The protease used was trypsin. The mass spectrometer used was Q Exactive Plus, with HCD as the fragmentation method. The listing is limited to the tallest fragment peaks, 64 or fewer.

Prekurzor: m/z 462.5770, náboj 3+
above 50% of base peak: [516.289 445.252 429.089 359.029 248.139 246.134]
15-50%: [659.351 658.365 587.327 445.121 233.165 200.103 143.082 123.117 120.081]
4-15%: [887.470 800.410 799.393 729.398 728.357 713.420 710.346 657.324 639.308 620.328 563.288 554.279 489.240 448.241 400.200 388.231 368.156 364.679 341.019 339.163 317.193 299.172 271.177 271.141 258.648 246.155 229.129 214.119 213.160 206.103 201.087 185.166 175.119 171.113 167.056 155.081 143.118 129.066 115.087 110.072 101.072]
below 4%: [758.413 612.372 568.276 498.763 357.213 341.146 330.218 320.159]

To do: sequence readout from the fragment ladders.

Precursor m/z 462.5770, charge 3+, neutral mass 1384.709 Da.

y ladder (C-terminus first), start = water + proton (19.018):
y1 175.119: +156.101 = R
y2 246.155: +71.036 = A
y3 317.193: +71.038 = A
y4 388.231: +71.038 = A
y5 445.252: +57.021 = G
y6 516.289: +71.037 = A
y7 587.327: +71.038 = A
y8 658.365: +71.038 = A
y9 729.398: +71.033 = A
y11 887.470: +158.072 = a gap consistent with A + S, or G + T
MH+ exceeds the last y ion by 498.25, corresponding to a gap, left open

b series, N-terminal end first, starting from the mass of a proton (1.007):
b(n) 129.066: +128.059 = a gap consistent with Q, or A + G
b(n) 200.103: +71.037 = A
b(n) 299.172: +99.069 = V
b(n) 657.324: +358.152 = a gap, left open
b(n) 728.357: +71.033 = A
b(n) 799.393: +71.036 = A

b 299.172 plus y 887.470 differs from the neutral mass plus two protons by 200.08 = a gap consistent with A + E

Combined: <gap 128.059>AV<gap 200.08><gap 158.072>AAAAGAAAR. These steps give only the mass of each gap.

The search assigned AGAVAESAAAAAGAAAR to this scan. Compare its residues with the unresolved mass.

128.059: AG, 128.059 by calculation
200.08: AE, 200.080 by calculation
158.072: SA, 158.069 by calculation
Calculated mass 1384.706 Da; observed 1384.709 Da.

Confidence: 0.99
Annotated peaks:
101.072,a_2
129.066,b_2
175.119,y_1
200.103,b_3
214.119,internal-AAA
229.129,y_2-17
246.155,y_2
258.648,y_6^2+
271.141,internal-AAAG
271.177,a_4
299.172,b_4
317.193,y_3
388.231,y_4
445.252,y_5
516.289,y_6
568.276,b_7-18
587.327,y_7
620.328,y_15-18^2+
639.308,b_8-18
657.324,b_8
658.365,y_8
710.346,b_9-18
728.357,b_9
729.398,y_9
799.393,b_10
887.470,y_11